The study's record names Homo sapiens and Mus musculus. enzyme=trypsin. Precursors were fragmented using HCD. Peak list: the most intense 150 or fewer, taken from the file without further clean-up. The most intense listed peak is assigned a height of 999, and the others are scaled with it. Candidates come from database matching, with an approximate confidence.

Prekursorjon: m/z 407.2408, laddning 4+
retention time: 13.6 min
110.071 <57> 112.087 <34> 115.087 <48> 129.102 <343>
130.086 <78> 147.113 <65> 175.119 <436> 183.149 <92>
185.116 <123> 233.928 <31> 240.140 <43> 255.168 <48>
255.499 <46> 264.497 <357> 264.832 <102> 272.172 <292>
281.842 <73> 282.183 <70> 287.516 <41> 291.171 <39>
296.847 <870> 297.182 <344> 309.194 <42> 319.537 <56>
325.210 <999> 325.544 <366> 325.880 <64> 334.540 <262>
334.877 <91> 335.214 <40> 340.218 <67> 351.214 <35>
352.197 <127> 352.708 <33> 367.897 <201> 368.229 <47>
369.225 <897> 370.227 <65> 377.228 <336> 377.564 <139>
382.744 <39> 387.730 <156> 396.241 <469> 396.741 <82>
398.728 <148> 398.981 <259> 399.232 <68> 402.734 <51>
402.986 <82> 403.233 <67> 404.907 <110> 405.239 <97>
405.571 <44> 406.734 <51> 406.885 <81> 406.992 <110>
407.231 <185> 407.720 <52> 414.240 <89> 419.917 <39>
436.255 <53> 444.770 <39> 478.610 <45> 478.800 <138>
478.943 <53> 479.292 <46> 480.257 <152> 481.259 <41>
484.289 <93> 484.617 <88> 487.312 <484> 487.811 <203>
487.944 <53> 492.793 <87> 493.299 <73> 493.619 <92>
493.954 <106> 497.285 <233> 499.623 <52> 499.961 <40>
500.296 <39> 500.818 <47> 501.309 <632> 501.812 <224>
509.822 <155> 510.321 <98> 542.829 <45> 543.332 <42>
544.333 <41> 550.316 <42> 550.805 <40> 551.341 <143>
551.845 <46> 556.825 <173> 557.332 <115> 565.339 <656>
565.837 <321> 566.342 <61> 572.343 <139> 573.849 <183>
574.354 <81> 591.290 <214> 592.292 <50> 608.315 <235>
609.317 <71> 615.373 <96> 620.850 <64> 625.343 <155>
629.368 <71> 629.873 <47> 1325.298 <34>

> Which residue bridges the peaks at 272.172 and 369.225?
The interval measures 97.053 and matches proline (P), residue mass 97.053.

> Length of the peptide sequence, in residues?
13 residues.

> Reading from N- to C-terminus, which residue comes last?
Arginine, symbol R.

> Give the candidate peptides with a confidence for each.
RRRPPQPIQQPPR
Confidence: 0.99

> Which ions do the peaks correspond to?
- y1, 175.12
- y2, 272.17
- y3, 369.23
- y3^2, 185.12
- y4, 497.29
- y5, 625.34
- b6^2, 396.24
- b6^3, 264.50
- b7^2, 444.77
- b7^3, 296.85
- b8^2, 501.31
- b8^3, 334.54
- b9^2, 565.34
- b9^3, 377.23
- b10^2, 629.37
- b10^3, 419.92
- b12^3, 484.62
- y3-18, 351.21
- y3-17, 352.20
- y4-17, 480.26
- y5-17, 608.32
- b6-17^2, 387.73
- b7-17^2, 436.26
- b8-17^2, 492.79
- b9-17^2, 556.83
- b10-17^2, 620.85
- prec-17^4, 402.99
- R-17 immonium, 112.09
- b6^3 isotope, 264.83
- b7^3 isotope, 297.18
- b8^3 isotope, 334.88
- b8^3 2nd isotope, 335.21
- y3 isotope, 370.23
- b9^3 isotope, 377.56
- b6^2 isotope, 396.74
- prec-17^4 isotope, 403.23
- y4-17 isotope, 481.26
- b8^2 isotope, 501.81
- b9^2 isotope, 565.84
- b9^2 2nd isotope, 566.34
- y5-17 isotope, 609.32
- b10^2 isotope, 629.87